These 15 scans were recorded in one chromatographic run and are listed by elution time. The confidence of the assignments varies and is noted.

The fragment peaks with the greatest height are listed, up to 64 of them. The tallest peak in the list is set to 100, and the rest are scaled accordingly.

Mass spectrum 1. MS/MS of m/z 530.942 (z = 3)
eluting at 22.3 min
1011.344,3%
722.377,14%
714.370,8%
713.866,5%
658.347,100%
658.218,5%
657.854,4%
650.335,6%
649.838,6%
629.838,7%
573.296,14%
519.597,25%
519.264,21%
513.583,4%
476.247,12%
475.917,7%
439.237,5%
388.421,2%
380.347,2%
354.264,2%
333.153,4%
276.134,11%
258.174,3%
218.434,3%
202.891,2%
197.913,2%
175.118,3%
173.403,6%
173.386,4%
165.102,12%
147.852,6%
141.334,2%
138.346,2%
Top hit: FQGISHNYQ[Deamidated]ALRR [likely]; or FQGISHN[Deamidated]YQALRR [long shot]
Too few site-determining ions to place the modification firmly.
Fragment ions (first sequence):
- y1, 175.118
- y4++, 258.174
- b2, 276.134
- b3, 333.153
- y11+++, 439.237
- y9++, 573.296
- y10++, 629.838
- y11-NH3++, 649.838
- y11-NH3++ isotope, 650.335
- y11++, 658.347
- y12-NH3++, 713.866
- y12-NH3++ isotope, 714.370
- y12++, 722.377

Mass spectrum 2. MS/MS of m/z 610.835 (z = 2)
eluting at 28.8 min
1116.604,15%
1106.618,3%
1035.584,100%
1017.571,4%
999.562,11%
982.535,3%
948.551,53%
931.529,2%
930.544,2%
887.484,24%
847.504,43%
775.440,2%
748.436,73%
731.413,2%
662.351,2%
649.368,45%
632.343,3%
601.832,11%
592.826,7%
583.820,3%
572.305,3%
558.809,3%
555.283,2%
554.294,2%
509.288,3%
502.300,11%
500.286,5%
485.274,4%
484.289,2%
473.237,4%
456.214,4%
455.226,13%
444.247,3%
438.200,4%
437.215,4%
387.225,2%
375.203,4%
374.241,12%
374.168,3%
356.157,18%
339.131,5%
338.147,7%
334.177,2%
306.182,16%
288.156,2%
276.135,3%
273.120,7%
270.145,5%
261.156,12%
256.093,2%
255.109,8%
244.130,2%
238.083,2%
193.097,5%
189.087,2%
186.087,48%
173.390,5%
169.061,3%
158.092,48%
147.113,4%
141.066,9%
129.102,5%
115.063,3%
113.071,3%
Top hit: NASTVVFQLNK [near certain]
Cleavage: one end was not made by the enzyme
Fragment ions:
- y1-H2O, 129.102
- y1, 147.113
- a2, 158.092
- b2-NH3, 169.061
- b2, 186.087
- internal ST, 189.087
- y2-NH3, 244.130
- b3-H2O, 255.109
- b3-NH3, 256.093
- y2, 261.156
- internal STV-H2O, 270.145
- b3, 273.120
- internal FQ, 276.135
- internal STV, 288.156
- b4-H2O, 356.157
- b4, 374.168
- y3, 374.241
- internal VFQ, 375.203
- internal STVV, 387.225
- b5-H2O, 455.226
- b5-NH3, 456.214
- b5, 473.237
- y4-H2O, 484.289
- y4-NH3, 485.274
- y4, 502.300
- y9-H2O++, 509.288
- b6-H2O, 554.294
- b6-NH3, 555.283
- b6, 572.305
- p-H2O++, 601.832
- y5-NH3, 632.343
- y5, 649.368
- y6-NH3, 731.413
- y6, 748.436
- y7, 847.504
- y8-H2O, 930.544
- y8-NH3, 931.529
- y8, 948.551
- y9-H2O, 1017.571
- y9, 1035.584
- y10, 1106.618

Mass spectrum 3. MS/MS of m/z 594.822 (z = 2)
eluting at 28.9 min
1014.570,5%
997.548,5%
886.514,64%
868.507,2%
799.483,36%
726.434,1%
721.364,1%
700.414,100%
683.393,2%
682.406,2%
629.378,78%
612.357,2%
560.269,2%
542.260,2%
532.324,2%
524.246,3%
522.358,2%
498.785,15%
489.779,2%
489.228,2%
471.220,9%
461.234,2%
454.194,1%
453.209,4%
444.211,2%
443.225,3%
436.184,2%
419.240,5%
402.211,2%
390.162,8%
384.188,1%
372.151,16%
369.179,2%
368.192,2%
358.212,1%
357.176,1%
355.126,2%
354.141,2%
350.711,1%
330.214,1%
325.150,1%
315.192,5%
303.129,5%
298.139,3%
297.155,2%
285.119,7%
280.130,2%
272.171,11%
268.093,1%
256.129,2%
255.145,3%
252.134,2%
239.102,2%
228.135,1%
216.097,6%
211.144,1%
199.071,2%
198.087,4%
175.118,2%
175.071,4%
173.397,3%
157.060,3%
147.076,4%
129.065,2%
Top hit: SSQSVAPLFPR [near certain]
Fragment ions:
- a2, 147.076
- b2-H2O, 157.060
- b2, 175.071
- y1, 175.118
- internal SQ-H2O, 198.087
- internal PL, 211.144
- internal SQ, 216.097
- y2-NH3, 255.145
- y2, 272.171
- b3-H2O, 285.119
- b3, 303.129
- y5++, 315.192
- y6++, 350.711
- internal PLF, 358.212
- b4-H2O, 372.151
- b4, 390.162
- y3-NH3, 402.211
- y3, 419.240
- a5, 461.234
- b5-H2O, 471.220
- b5, 489.228
- y9-H2O++, 498.785
- y4, 532.324
- b6-H2O, 542.260
- b6, 560.269
- y5-NH3, 612.357
- y5, 629.378
- y6-NH3, 683.393
- y6, 700.414
- y7, 799.483
- y8-H2O, 868.507
- y8, 886.514
- y9-NH3, 997.548
- y9, 1014.570

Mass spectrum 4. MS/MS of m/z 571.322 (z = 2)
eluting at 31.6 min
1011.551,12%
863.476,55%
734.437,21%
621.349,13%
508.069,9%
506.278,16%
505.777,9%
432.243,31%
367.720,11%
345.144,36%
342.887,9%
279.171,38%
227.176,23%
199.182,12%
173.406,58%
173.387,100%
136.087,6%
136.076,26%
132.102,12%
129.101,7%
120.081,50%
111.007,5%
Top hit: KAQHGVLEFL [likely]
Fragment ions:
- immonium F, 120.081
- y1, 132.102
- y2, 279.171
- b7++, 367.720
- b8++, 432.243
- b9++, 505.777
- b6, 621.349
- b7, 734.437
- b8, 863.476

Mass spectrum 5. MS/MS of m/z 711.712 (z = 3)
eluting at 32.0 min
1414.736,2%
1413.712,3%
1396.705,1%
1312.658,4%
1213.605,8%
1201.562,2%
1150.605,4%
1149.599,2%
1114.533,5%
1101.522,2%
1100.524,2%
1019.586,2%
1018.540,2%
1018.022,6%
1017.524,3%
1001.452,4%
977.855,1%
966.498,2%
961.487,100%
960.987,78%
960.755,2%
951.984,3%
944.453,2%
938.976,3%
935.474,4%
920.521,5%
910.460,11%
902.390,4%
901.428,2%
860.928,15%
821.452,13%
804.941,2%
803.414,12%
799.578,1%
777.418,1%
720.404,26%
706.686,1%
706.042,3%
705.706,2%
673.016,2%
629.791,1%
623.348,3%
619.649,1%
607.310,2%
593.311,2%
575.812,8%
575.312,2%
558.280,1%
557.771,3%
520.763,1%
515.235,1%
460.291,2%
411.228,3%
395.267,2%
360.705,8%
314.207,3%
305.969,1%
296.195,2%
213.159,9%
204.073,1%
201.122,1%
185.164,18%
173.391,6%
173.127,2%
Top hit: VITVDGEREDVVTPYLTAR [near certain]
Cleavage: one end was not made by the enzyme
Fragment ions:
- internal TV-CO, 173.127
- a2, 185.164
- internal TV, 201.122
- b2, 213.159
- b3-H2O, 296.195
- b3, 314.207
- y6++, 360.705
- b4-H2O, 395.267
- y7++, 411.228
- y4, 460.291
- b10++, 557.771
- b11++, 607.310
- y5, 623.348
- p-H2O+++, 705.706
- p-NH3+++, 706.042
- y6, 720.404
- y14++, 803.414
- y7, 821.452
- y15++, 860.928
- y16++, 910.460
- y8, 920.521
- b17-H2O++, 935.474
- y17-H2O++, 951.984
- y17++, 960.987
- y17++ isotope, 961.487
- y18++, 1017.524
- y18++ isotope, 1018.022
- y9, 1019.586
- b10, 1114.533
- b11, 1213.605
- b13-NH3, 1396.705
- b13, 1413.712

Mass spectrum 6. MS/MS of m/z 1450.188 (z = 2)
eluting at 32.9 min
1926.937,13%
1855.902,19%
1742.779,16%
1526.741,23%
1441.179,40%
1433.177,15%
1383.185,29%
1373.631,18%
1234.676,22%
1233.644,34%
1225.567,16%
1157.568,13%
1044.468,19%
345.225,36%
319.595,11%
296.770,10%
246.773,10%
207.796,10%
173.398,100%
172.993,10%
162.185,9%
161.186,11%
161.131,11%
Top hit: IEFASSSNHALTDSTISANTASFSN[Deamidated]GLR [toss-up]
Fragment ions:
- y3, 345.225
- b10, 1044.468
- b11, 1157.568
- y12, 1225.567
- b13, 1373.631
- p-H2O++, 1441.179
- y15, 1526.741
- y18, 1855.902
- y19, 1926.937

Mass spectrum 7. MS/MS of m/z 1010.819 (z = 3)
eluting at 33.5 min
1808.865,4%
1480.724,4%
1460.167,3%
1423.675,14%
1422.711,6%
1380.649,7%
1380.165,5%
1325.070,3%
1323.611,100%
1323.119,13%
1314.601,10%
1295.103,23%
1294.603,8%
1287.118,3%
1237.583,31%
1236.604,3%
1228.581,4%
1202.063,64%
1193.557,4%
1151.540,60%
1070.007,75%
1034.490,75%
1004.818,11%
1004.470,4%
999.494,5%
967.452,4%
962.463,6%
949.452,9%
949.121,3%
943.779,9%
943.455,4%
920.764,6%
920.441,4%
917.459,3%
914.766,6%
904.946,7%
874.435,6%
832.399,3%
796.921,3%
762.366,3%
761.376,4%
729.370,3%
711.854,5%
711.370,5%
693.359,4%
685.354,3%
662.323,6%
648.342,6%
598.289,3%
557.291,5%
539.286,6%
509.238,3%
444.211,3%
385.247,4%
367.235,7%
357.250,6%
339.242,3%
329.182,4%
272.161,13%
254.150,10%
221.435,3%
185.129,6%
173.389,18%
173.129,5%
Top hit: IASIGN[Deamidated]ATYAGSDSEAVVSYRPGDLAMGEK [near certain]
Fragment ions:
- b2, 185.129
- b3-H2O, 254.150
- b3, 272.161
- internal ASIG, 329.182
- a4, 357.250
- b4-H2O, 367.235
- b4, 385.247
- b6-H2O, 539.286
- b6, 557.291
- y6, 648.342
- y12++, 662.323
- b8-H2O, 711.370
- y13++, 711.854
- b8, 729.370
- y15++, 796.921
- b9-H2O, 874.435
- y17++, 904.946
- y27+++, 920.441
- y18++, 962.463
- p-H2O+++, 1004.818
- y20++, 1034.490
- y21++, 1070.007
- y22++, 1151.540
- y23-NH3++, 1193.557
- y23++, 1202.063
- y24-H2O++, 1228.581
- y11, 1236.604
- y24++, 1237.583
- y25++, 1295.103
- y26-H2O++, 1314.601
- y27++, 1380.165
- y13, 1422.711
- y28++, 1423.675
- y17, 1808.865

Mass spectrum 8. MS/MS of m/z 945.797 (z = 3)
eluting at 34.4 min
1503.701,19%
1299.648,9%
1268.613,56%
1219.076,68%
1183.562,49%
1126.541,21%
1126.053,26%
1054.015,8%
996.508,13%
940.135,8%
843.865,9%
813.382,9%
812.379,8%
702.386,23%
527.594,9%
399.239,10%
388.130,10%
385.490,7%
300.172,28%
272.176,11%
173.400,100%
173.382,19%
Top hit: WLVAN[Deamidated]GSDGLVVTGSTGESGTLSDAERR [very likely]
Fragment ions:
- a2, 272.176
- b2, 300.172
- b3, 399.239
- y16++, 812.379
- p-NH3+++, 940.135
- y20++, 996.508
- y21++, 1054.015
- y23++, 1126.053
- y24++, 1183.562
- y25++, 1219.076
- y26++, 1268.613

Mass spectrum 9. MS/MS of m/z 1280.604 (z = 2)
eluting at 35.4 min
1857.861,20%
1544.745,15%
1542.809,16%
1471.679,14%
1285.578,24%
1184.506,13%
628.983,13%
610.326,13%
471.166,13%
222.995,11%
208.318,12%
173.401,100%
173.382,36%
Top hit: LNLQYANGNTSVTQEMDAYASAAK [toss-up]
Fragment ions:
- y6, 610.326
- y11, 1184.506
- y12, 1285.578
- y14, 1471.679
- y18, 1857.861

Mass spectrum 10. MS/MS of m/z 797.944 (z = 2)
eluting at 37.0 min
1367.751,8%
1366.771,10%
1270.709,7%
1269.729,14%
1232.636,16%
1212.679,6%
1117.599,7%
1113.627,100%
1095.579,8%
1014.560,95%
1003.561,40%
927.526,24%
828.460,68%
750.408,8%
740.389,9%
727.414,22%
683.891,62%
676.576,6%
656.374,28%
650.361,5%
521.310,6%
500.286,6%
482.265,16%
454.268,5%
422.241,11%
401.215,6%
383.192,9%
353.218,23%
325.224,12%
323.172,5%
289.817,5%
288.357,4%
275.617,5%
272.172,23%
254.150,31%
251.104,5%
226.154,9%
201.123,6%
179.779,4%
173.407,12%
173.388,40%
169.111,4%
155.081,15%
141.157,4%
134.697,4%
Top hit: DLPGVVSVTAGVVEPR [near certain]
Cleavage: one end was not made by the enzyme
Fragment ions:
- internal PG, 155.081
- a2, 201.123
- internal PGV, 254.150
- y2, 272.172
- internal PGVV, 353.218
- b4, 383.192
- y3, 401.215
- a5, 454.268
- b5, 482.265
- y4, 500.286
- b7-H2O, 650.361
- y6, 656.374
- y14++, 683.891
- y7, 727.414
- y8, 828.460
- y9, 927.526
- y10, 1014.560
- y11, 1113.627
- y13, 1269.729
- y14, 1366.771

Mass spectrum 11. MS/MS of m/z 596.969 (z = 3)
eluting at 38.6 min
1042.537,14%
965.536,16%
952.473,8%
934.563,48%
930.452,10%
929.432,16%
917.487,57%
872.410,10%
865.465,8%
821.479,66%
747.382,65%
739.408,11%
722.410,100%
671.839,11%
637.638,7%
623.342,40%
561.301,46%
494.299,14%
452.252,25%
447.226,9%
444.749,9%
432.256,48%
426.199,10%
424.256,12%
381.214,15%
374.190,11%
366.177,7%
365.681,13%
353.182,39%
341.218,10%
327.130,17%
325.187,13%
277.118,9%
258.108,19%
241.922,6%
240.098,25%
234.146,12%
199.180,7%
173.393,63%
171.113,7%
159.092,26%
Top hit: AVFEPNDVGLWEGVTR [very likely]
Cleavage: one end was not made by the enzyme
Fragment ions:
- immonium W, 159.092
- b2, 171.113
- internal PND, 327.130
- y6-NH3++, 365.681
- y6++, 374.190
- internal PNDV, 426.199
- y4, 432.256
- b4, 447.226
- y5, 561.301
- y12++, 671.839
- y6, 747.382
- b8, 872.410
- y8, 917.487
- b9, 929.432
- b10, 1042.537

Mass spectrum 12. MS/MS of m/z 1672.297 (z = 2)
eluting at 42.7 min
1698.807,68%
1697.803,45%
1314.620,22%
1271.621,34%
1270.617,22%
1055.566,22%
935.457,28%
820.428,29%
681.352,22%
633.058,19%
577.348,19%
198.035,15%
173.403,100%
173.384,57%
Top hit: SLITSGASPAAVTTMEEPQAMSTFN[Deamidated]AGDAAFLR [toss-up]
Fragment ions:
- y5, 577.348
- y8, 820.428
- y9, 935.457
- b12, 1055.566
- y12, 1270.617
- y12 isotope, 1271.621
- y16, 1697.803
- y16 isotope, 1698.807

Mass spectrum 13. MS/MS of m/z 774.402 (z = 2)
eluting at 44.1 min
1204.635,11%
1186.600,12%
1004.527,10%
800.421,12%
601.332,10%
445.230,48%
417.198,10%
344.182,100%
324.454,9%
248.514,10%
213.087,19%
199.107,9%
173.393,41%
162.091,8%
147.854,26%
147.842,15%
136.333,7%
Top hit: IAEGGASTLFGVTPDL [toss-up]
Fragment ions:
- internal TP, 199.107
- internal PD, 213.087
- y3, 344.182
- y4, 445.230
- b9, 800.421
- b13-H2O, 1186.600
- b13, 1204.635

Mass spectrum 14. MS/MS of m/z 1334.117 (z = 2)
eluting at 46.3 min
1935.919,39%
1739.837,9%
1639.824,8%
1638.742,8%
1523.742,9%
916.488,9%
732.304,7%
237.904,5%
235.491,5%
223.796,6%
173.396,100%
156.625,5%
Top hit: EPMSWTPVTDYSDEIAQAVQ[Deamidated]TAAR [long shot]; or EPMSWTPVTDYSDEIAQ[Deamidated]AVQTAAR [long shot]
Too few site-determining ions to place the modification firmly.
Fragment ions (first sequence):
- b6, 732.304
- y9, 916.488
- y14, 1523.742
- y15, 1638.742
- y16, 1739.837
- y18, 1935.919

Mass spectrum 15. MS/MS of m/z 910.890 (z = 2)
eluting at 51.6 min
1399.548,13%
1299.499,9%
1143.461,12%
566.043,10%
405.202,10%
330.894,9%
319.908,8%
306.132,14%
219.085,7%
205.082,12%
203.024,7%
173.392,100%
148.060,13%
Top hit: MAFDAFMEEASSVVTGE [very likely]
Cleavage: one end was not made by the enzyme
Fragment ions:
- y1, 148.060
- y2, 205.082
- y3, 306.132
- y4, 405.202
- b10, 1143.461
- b12-H2O, 1299.499

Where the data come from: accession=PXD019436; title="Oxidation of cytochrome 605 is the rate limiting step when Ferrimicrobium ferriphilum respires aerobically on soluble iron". In terms of species, the sample is from Ferrimicrobium acidiphilum DSM 19497. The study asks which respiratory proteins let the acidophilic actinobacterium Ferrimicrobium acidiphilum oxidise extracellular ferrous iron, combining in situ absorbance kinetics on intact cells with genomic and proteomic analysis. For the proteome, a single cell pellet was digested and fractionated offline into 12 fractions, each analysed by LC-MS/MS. Recorded for this sample: run type: fraction series; strain: DSM 19497; material: cells; fraction: basic reverse phase fraction 10. The sample was digested using trypsin. Instrument: Orbitrap Fusion, HCD.